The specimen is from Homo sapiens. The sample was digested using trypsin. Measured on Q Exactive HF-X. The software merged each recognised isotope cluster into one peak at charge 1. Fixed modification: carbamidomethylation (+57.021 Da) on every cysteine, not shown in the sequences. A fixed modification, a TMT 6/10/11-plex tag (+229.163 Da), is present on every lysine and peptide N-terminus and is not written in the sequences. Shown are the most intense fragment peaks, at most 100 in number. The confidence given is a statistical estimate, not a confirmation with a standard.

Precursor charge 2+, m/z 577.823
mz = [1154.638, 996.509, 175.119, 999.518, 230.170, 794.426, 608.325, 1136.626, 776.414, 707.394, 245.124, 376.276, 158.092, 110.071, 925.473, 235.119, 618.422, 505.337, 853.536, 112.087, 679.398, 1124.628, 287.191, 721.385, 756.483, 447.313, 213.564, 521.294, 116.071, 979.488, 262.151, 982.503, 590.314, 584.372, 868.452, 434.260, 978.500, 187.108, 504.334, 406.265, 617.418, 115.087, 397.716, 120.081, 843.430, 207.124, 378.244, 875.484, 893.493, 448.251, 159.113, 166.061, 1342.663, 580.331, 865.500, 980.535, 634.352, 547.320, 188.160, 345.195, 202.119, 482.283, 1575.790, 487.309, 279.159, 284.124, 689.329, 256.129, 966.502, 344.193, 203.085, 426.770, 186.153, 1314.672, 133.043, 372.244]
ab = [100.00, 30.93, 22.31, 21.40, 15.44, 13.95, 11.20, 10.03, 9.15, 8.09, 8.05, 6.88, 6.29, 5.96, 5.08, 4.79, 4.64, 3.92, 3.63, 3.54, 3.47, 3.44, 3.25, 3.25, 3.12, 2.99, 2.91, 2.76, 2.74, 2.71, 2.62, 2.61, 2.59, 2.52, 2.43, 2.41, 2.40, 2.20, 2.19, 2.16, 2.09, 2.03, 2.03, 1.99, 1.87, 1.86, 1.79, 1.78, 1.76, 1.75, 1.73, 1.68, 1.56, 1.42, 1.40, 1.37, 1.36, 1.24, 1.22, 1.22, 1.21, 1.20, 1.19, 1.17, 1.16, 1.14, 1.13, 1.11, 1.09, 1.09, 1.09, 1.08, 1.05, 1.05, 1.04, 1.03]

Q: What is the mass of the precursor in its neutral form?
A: 1153.631 Da = 2 × (m/z − 1.00728).

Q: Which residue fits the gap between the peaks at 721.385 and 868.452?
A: Peak-to-peak difference 147.067; matches phenylalanine (F), residue mass 147.068.

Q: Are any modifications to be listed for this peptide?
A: Nope.

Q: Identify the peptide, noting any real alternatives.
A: GFSSVSVSR
Chance of being right: 0.99
Other contenders: nothing close

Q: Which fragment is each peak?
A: 1154.638 = prec; 175.119 = y1; 230.170 = intact tag; 794.426 = b6; 608.325 = b4; 776.414 = b6-H2O; 707.394 = b5; 245.124 = y2-NH3; 158.092 = y1-NH3; 112.087 = imm. R-NH3; 679.398 = a5; 287.191 = b1; 721.385 = y7; 521.294 = b3; 262.151 = y2; 590.314 = b4-H2O; 868.452 = y8; 434.260 = b2; 406.265 = a2; 120.081 = imm. F; 875.484 = b7-H2O; 893.493 = b7; 448.251 = y4; 580.331 = a4; 865.500 = a7; 634.352 = y6; 547.320 = y5; 344.193 = y3-NH3